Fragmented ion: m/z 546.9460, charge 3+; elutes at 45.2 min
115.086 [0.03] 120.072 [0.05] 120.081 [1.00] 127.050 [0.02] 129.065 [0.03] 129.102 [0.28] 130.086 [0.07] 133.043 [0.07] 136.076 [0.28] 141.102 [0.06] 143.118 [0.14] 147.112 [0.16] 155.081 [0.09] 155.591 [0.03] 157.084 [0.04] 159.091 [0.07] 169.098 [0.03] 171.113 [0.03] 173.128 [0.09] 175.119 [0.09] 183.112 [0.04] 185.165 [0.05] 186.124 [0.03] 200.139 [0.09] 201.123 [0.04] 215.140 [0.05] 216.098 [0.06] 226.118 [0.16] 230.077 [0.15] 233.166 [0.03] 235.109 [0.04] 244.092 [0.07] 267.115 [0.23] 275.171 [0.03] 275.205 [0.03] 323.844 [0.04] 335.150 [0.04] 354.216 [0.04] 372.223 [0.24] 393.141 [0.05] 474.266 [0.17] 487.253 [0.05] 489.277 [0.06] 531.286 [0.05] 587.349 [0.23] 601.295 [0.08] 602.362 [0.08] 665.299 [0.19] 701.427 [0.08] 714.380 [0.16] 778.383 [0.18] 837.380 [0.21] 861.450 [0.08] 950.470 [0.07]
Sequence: [Carbamidomethyl]-GEHGLNIFINDPQK
Posterior probability: 65%
Could also be: GE[Carbamidomethyl]HGLNIFINDPQK, 5%; something unlisted, 30%
Annotation under the best match: y1 (147.112), y2 (275.171), y3 (372.223), y4 (487.253), y5 (601.295), y6 (714.380), y7 (861.450), b2 (244.092), b6 (665.299), b7 (778.383), y1-H2O (129.102), y1-NH3 (130.086), a2 (216.098), internal-GL-CO (143.118), internal-GL (171.113), internal-PQ (226.118), internal-ND (230.077), Imm-F (120.081)

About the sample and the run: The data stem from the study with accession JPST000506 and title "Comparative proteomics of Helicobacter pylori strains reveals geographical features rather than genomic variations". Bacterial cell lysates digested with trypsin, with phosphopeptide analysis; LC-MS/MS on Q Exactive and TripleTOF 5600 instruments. Protease for the digest: trypsin.